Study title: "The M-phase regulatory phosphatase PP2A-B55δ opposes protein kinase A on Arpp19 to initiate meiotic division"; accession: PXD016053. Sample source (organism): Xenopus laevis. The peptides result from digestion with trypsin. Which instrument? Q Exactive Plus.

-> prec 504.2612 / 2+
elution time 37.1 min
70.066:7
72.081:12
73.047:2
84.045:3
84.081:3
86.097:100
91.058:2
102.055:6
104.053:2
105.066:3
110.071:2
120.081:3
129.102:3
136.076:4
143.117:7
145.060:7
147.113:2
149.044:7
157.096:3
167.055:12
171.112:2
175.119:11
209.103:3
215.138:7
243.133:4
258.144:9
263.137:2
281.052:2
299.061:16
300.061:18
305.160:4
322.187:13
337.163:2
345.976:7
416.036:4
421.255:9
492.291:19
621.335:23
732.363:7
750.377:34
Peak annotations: 175.119 is y1 +R; 322.187 is y2 +F; 421.255 is y3 +V; 492.291 is y4 +A; 621.335 is y5 +E; 750.377 is y6 +E; 145.060 is b2 +SG; 258.144 is b3 +L; 305.160 is y2-NH3; 732.363 is y6-H2O; 143.117 is int GL-CO; 171.112 is int GL; 215.138 is int LE-CO; 243.133 is int LE; 72.081 is V immonium; 84.045 is E-H2O immonium; 86.097 is L/I immonium; 102.055 is E immonium; 120.081 is F immonium
Proposed sequence: SGLEEAVFR, firm, 99%
Mods: none | Error: -0.5 ppm | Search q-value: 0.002 | Order not fixed by the main ion series: S1-G2